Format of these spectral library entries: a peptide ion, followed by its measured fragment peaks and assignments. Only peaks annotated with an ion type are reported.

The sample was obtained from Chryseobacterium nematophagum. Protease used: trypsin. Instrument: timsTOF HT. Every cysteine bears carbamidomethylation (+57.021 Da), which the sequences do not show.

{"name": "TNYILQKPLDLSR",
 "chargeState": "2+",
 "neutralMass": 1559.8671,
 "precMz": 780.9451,
 "m_z": [1560.8813,700.3999,1069.6387,956.5536,379.1613,828.4954,1345.7869,492.2462,1182.7228,375.2357,605.3301,733.3894,1459.8291],
 "intensity": [100,16,10,9,7,7,6,5,4,2,2,1,1],
 "assignment": ["precursor","y6","y9","y8","b3","y7","y11","b4","y10","y3","b5","b6","y12"]}
Probability: 0.99

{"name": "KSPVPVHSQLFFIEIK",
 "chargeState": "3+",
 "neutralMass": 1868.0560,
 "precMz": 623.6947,
 "m_z": [1457.8181,1261.6953,1740.9626,1124.6307,1556.8832,502.3252,649.3931,1439.7921,371.2245,662.3641,720.4050,1220.6869,827.4696,796.4600,684.3777,617.3450,260.1980,608.3768,1480.8256,389.2381,680.8880,796.4427,814.4464,943.5098,909.5350,861.9763,471.7543],
 "intensity": [100,50,21,18,18,13,13,10,10,10,10,9,8,8,8,8,7,7,6,6,6,6,6,5,5,4,4],
 "assignment": ["y12","y10","y15","y9","y13","y4","y5","y12-H2O","y3-H2O","internal-PVHSQL","y12-H2O^2+","b11","y14^2+","y6","b12^2+","internal-PVPVHS","y2","b6","b13","y3","y11^2+","b14-H2O^2+","b8-H2O","b9-NH3","y7","b15^2+","b9-H2O^2+"]}
Probability: 0.99